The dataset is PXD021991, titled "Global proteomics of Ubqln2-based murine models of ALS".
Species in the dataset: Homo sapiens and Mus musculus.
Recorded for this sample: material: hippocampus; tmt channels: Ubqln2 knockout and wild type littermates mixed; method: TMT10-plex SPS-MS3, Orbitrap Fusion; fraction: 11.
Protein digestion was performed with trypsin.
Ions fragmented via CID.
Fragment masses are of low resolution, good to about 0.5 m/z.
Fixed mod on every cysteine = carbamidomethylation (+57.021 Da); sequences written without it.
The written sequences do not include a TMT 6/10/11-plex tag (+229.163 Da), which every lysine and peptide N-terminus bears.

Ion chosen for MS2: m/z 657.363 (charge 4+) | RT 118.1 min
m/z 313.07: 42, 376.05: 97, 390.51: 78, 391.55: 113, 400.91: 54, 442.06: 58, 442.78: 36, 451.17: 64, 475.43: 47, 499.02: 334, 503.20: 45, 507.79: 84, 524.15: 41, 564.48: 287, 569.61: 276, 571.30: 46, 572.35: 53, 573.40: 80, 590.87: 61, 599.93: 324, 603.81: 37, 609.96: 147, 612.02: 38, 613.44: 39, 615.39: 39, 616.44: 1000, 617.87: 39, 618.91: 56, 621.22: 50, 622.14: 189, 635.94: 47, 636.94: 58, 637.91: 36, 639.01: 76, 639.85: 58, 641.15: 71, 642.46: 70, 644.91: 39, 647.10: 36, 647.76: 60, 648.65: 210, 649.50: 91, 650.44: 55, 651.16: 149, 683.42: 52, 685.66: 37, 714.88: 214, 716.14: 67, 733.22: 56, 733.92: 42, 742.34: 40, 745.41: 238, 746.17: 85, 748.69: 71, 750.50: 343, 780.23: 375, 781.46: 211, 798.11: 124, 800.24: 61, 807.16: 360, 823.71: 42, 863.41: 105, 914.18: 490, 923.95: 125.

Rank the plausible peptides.
NAGQTVTIIAQYKPEEYSR - 0.99

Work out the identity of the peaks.
914.18 is y13^2; 780.23 is y6; 807.16 is y11^2; 750.50 is y10^2; 599.93 is b10^2; 564.48 is b9^2; 569.61 is y7^2; 745.41 is b12^2; 714.88 is y9^2; 651.16 is y8^2; 609.96 is y13^3; 923.95 is b13^2; 798.11 is y11-H2O^2; 863.41 is y12^2

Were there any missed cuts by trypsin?
Zero.

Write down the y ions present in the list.
y6, y7, y8, y9, y10, y11, y12 and y13.